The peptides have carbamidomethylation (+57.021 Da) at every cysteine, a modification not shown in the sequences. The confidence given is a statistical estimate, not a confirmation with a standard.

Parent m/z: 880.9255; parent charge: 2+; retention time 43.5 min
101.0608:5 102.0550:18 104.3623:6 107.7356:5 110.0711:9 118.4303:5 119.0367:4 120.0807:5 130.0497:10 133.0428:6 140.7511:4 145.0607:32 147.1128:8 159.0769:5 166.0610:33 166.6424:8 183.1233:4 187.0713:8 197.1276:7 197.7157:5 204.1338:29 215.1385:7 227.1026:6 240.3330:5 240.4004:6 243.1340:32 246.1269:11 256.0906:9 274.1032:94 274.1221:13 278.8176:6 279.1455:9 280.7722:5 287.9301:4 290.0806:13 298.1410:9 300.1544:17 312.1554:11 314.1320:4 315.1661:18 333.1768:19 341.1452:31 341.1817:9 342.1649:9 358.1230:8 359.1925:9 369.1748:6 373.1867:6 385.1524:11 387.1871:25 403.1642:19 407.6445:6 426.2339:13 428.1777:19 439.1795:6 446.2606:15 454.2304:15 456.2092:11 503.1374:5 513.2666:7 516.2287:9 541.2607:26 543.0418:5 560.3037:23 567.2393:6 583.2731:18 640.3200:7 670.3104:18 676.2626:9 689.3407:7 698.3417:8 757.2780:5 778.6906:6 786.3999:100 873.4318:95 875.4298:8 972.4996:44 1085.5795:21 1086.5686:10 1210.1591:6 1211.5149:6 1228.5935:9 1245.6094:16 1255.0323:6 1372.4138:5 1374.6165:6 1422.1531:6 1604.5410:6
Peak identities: 147.1128 is y1 +K, 204.1338 is y2 +G, 333.1768 is y3 +E, 446.2606 is y4 +I, 560.3037 is y5 +N, 689.3407 is y6 +E, 786.3999 is y7 +P, 873.4318 is y8 +S, 972.4996 is y9 +V, 1085.5795 is y10 +I, 1245.6094 is y11 +C, 145.0607 is b2 +SG, 274.1032 is b3 +E, 387.1871 is b4 +L, 516.2287 is b5 +E, 676.2626 is b6 +C, 315.1661 is y3-H2O, 1228.5935 is y11-NH3, 256.0906 is b3-H2O, 369.1748 is b4-H2O, 359.1925 is a4, 159.0769 is GE-CO internal, 187.0713 is GE internal, 215.1385 is EL-CO internal, 227.1026 is PE internal, 243.1340 is EL internal, 246.1269 is CI-CO internal, 274.1221 is CI internal, 290.0806 is EC internal, 300.1544 is GEL internal, 314.1320 is SPE internal, 341.1452 is PEN internal, 385.1524 is LEC-H2O internal, 403.1642 is LEC internal, 428.1777 is SPEN internal, 454.2304 is PENI internal, 583.2731 is PENIE internal, 102.0550 is Imm-E, 133.0428 is Imm-C(cam)
Call: SGELECIVSPENIEGK (almost certain, 99%)
Modifications: only the fixed ones
Elemental formula: C73H121N19O29S
Precursor mass error: +3.8 ppm
Share of listed intensity explained: 69%
Protein: Titin (TTN, Q8WZ42)
Taxon: Homo sapiens
Residues the ladder does not order: S1-G2

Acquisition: The sample analysed here came from Homo sapiens. Conditions of this sample: clinical group: histologically normal; time: adult; material: esophagus; extract: basic reversed-phase peptide fractionation; method: basic reversed-phase fractionation, LTQ Orbitrap Velos; fraction: 21. Note that fragmentation was by HCD.